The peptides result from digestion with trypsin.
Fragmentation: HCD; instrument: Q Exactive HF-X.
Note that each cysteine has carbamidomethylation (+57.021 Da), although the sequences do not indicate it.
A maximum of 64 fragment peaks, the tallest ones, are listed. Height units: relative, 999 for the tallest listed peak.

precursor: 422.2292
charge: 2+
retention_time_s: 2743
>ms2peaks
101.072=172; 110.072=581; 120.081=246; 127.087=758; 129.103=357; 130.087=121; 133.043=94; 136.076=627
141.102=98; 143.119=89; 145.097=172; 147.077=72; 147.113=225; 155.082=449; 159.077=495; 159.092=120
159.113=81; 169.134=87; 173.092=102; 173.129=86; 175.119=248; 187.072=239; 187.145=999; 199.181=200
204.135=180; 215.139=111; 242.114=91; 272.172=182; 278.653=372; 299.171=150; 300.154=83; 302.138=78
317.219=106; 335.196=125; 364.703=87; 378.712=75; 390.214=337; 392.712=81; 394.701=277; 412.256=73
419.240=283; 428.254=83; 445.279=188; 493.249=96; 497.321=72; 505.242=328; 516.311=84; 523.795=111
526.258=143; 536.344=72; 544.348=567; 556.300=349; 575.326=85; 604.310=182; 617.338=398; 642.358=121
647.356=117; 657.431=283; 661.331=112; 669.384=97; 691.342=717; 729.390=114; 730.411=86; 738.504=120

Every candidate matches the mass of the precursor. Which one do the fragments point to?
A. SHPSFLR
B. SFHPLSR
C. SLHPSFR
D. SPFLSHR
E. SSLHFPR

The answer is E, SSLHFPR. b and y ions matched to peaks: 2 for A, 2 for B, 2 for C, 2 for D and 8 for E.

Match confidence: 99%
Peak assignments: 110.072 (Imm-H) | 120.081 (Imm-F) | 147.077 (a2) | 175.119 (y1) | 272.172 (y2) | 278.653 (y4++) | 335.196 (y5++) | 378.712 (y6++) | 419.240 (y3) | 556.300 (y4) | 669.384 (y5)
Probable second peptide in the scan: GPSVDWGK (2+, m/z 423.21): 147.113 (y1) | 155.082 (b2) | 204.135 (y2) | 242.114 (b3) | 390.214 (y3) | 505.242 (y4) | 604.310 (y5) | 691.342 (y6)